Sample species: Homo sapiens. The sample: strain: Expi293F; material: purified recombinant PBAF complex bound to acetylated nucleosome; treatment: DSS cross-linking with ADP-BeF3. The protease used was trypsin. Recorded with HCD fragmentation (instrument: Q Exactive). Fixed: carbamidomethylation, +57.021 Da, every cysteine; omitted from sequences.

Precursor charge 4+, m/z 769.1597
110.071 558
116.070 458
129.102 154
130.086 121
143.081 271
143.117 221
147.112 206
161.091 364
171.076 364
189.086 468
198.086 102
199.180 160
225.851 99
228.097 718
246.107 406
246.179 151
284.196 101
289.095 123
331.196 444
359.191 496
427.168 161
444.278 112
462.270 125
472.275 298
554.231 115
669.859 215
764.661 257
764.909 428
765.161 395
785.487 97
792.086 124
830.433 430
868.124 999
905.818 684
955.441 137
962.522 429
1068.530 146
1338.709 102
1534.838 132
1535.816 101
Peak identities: y1 = 147.112; y2 = 246.179; y7 = 785.487; y12 = 1338.709; y12^2 = 669.859; y14 = 1534.838; y23^3 = 792.086; y24^3 = 830.433; y25^3 = 868.124; y26^3 = 905.818; y28^3 = 962.522; b2 = 189.086; b3 = 246.107; b4 = 359.191; b5 = 472.275; y1-H2O = 129.102; y1-NH3 = 130.086; b2-H2O = 171.076; b3-H2O = 228.097; a2 = 161.091; a4 = 331.196; a5 = 444.278; parent-H2O^4 = 764.661; parent-NH3^4 = 764.909; int(GLI) = 284.196; H immonium = 110.071; parent-NH3^4 13C = 765.161
Best hit: STGLILDSGATHTTAIPVHD[Dehydrated]GYVLQQGIVK [long shot]
Observed mass: 3072.610 Da